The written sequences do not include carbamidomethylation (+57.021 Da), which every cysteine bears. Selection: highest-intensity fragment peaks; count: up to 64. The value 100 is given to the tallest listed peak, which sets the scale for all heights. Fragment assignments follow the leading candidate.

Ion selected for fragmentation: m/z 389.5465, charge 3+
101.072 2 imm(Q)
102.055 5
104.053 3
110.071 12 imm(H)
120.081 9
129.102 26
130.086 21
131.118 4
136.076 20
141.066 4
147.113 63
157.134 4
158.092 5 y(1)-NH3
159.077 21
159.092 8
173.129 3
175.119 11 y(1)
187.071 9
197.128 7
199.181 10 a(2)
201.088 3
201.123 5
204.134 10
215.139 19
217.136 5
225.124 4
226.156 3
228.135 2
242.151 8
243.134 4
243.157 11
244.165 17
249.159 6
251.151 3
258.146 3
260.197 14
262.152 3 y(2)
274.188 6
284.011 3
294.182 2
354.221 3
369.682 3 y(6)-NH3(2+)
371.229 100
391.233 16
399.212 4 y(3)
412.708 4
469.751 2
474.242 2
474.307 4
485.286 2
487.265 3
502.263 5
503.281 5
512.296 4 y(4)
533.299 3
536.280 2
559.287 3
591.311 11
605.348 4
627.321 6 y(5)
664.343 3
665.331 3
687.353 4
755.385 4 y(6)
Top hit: LLNAQDIHSR 0.90
Monoisotopic mass: 1165.6204 Da
Intensity explained: 11%
Order taken from the database: L1-A4

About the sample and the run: Peptides were generated by digestion with trypsin. The spectra were recorded with HCD fragmentation.